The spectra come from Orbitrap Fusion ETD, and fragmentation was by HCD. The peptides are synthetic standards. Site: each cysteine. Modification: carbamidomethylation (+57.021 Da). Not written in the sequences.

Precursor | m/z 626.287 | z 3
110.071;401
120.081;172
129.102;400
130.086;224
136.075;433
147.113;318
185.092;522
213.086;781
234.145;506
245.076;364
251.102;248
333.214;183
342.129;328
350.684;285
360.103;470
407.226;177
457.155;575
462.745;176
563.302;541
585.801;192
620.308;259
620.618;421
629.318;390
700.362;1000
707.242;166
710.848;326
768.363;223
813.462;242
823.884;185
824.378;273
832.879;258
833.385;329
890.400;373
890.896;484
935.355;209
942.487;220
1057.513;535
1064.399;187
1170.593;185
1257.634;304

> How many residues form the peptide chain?
Number of residues: 16.

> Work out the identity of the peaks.
147.113 → y1
234.145 → y2
333.214 → y3
563.302 → y5
700.362 → y6
350.684 → y6²⁺
407.226 → y7²⁺
942.487 → y8
1057.513 → y9
1170.593 → y10
585.801 → y10²⁺
1257.634 → y11
629.318 → y11²⁺
710.848 → y12²⁺
768.363 → y13²⁺
832.879 → y14²⁺
890.400 → y15²⁺
213.086 → b2
342.129 → b3
457.155 → b4
935.355 → b8
1064.399 → b9
129.102 → y1-H2O
130.086 → y1-NH3
462.745 → y8-H2O²⁺
620.308 → y11-H2O²⁺
823.884 → y14-H2O²⁺
824.378 → y14-NH3²⁺
185.092 → a2
245.076 → internal-DE
251.102 → internal-YS
360.103 → internal-DED
110.071 → Imm-H
136.075 → Imm-Y
833.385 → y14²⁺+i
890.896 → y15²⁺+i

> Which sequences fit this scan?
1. PDEDYSLDEIHTEVSK	secure, 99%